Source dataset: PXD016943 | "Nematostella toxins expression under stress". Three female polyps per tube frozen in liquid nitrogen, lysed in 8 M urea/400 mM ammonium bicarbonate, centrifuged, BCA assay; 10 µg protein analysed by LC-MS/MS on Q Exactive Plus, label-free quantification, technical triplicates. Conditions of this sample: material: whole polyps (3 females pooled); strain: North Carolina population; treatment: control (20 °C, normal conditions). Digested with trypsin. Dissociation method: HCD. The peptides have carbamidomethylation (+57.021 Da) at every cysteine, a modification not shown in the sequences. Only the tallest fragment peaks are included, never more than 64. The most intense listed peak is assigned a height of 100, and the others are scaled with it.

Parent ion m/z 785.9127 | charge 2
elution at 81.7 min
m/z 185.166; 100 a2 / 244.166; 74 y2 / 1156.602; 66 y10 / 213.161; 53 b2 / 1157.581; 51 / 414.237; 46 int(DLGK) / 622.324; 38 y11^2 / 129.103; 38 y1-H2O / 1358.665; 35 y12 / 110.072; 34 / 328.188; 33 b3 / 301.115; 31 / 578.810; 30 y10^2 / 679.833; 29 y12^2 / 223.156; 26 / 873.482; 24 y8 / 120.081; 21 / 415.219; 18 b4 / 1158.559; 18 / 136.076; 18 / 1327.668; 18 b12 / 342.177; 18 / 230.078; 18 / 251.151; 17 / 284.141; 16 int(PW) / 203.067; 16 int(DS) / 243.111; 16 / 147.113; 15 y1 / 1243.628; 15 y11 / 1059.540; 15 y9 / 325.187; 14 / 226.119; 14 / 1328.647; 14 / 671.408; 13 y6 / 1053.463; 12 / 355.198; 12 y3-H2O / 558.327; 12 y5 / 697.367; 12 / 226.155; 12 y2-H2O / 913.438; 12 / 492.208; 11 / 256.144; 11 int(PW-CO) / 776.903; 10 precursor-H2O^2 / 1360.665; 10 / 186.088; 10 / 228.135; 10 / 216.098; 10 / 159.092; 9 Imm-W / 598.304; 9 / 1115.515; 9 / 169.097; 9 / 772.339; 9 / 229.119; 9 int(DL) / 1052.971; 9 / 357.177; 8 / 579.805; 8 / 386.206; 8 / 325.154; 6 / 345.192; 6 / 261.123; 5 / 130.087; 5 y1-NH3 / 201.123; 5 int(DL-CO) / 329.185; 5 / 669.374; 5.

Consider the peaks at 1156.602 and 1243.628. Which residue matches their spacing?
Peak-to-peak difference 87.026; matches serine (S), residue mass 87.032.

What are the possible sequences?
LVDSPWSDLGKEPK
Confidence: 0.99

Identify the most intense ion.
mz=185.166; ion=a2; description=the first 2 residues (LV), charge 1+, minus CO

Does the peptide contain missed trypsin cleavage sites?
1 altogether: after K11.

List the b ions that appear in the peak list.
b2, b3, b4 and b12.